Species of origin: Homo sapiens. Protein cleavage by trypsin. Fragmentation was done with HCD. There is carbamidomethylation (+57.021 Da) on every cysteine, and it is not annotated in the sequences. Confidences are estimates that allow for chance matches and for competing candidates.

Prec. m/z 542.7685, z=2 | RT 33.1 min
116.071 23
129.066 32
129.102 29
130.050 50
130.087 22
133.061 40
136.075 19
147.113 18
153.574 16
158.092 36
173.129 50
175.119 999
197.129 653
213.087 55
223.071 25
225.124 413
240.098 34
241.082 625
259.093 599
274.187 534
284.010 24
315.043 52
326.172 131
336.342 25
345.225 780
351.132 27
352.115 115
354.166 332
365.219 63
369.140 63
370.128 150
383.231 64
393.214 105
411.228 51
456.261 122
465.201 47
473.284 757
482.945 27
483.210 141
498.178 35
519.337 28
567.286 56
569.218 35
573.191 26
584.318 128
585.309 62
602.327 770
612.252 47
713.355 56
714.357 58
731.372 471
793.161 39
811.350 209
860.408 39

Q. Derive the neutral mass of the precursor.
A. It is 1083.522 Da, since (m/z − 1.00728) × 2 gives that value.

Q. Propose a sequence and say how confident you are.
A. [-17.0265]-QLEEEQAVR (0.99)

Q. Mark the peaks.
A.
- 158.092: y1-NH3
- 175.119: y1
- 197.129: a2
- 225.124: b2
- 241.082: internal EE-H2O
- 259.093: internal EE
- 274.187: y2
- 326.172: a3
- 345.225: y3
- 354.166: b3
- 456.261: y4-NH3
- 465.201: b4-H2O
- 473.284: y4
- 483.210: b4
- 584.318: y5-H2O
- 602.327: y5
- 612.252: b5
- 713.355: y6-H2O
- 731.372: y6
- 811.350: b7
- 860.408: y7